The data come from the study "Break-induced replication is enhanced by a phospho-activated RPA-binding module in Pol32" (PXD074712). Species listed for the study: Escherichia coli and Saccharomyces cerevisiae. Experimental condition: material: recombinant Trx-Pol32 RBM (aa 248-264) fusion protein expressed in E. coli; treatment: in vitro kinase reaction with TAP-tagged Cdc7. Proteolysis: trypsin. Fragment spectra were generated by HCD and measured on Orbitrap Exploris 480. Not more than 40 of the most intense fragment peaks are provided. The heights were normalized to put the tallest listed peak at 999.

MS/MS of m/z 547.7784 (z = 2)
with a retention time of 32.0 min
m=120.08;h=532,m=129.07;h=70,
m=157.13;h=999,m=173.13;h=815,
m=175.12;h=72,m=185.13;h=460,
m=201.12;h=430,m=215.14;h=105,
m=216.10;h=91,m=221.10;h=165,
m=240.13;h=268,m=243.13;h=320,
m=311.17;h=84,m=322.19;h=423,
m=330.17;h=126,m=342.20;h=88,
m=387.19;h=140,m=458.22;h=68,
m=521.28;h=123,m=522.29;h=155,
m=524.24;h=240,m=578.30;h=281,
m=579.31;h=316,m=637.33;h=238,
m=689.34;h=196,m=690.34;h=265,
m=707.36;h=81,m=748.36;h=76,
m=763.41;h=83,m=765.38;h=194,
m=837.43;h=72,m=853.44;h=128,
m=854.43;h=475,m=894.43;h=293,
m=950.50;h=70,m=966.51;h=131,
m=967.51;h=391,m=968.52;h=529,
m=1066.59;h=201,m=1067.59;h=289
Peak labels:
ion	m/z
y1+ +R	175.12
y2+ +F	322.19
y4+ +SD	524.24
y5+ +I	637.33
y6+ +Q	765.38
y7+ +E	894.43
b2+ +SL	201.12
b3+ +E	330.17
b4+ +Q	458.22
y6-NH3+	748.36
a2+	173.13
F immonium	120.08
Suggested sequence: SLEQISDFR
Confidence in the match: 99%
Alternative assignments: n/a
Modifications: none; Formula: C47H75N13O17; Share of listed intensity explained: 35%; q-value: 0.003; Protein: Right origin-binding protein (rob, P0ACI1); Protein positions: 148-156; Precursor neutral mass: 1093.542 Da; Termini: one end was not made by the enzyme; Order not shown by the fragments: S1-L2, S6-D7